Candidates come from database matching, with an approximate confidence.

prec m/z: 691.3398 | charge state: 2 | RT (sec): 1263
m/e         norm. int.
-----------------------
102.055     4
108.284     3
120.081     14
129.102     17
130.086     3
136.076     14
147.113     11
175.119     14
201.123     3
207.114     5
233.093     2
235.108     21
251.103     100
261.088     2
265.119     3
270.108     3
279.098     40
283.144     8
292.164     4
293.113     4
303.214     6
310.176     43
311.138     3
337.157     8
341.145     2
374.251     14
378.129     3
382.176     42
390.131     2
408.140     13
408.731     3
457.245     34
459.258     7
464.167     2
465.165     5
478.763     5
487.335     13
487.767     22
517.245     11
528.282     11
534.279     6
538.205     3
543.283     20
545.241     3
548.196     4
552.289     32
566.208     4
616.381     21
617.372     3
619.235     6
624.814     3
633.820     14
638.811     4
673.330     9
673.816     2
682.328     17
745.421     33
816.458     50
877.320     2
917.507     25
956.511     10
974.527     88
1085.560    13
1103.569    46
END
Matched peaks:
102.06,immonium E
136.08,immonium Y
175.12,y1
251.10,a2
261.09,b2-H2O
265.12,int(YE-CO)
279.10,b2
293.11,int(YE)
303.21,y2
374.25,y3
390.13,b3-H2O
408.14,b3
408.73,y7++
459.26,y8++
465.17,b4
478.76,y9-H2O++
487.34,y4
487.77,y9++
543.28,y10-H2O++
548.20,b5-H2O
552.29,y10++
566.21,b5
616.38,y5
619.24,b6-H2O
624.81,y11-H2O++
633.82,y11++
682.33,prec-H2O++
745.42,y6
816.46,y7
877.32,b8-H2O
917.51,y8
956.51,y9-H2O
974.53,y9
1085.56,y10-H2O
1103.57,y10
Rank 1: DYEGTAEEIAKR
Posterior probability: 0.90
Molecular formula: C58H92N16O23; Error: +9.3 ppm; Share of listed intensity explained: 70%; Cleavages seen: 11 of 11; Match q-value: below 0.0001; Protein: Alcohol dehydrogenase (NADP(+)) (Celly_2841, F0RBK8); Neutral mass: 1380.665 Da; Order taken from the database: none

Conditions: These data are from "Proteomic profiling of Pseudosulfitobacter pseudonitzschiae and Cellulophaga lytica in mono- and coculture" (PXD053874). The study's record names Cellulophaga lytica and Pseudosulfitobacter pseudonitzschiae. Sample conditions: material: cells from agar colonies; medium: RMAR agar (1.2% agar). The proteins had been digested by trypsin. The spectra come from Orbitrap Exploris 480, and fragmentation was by HCD.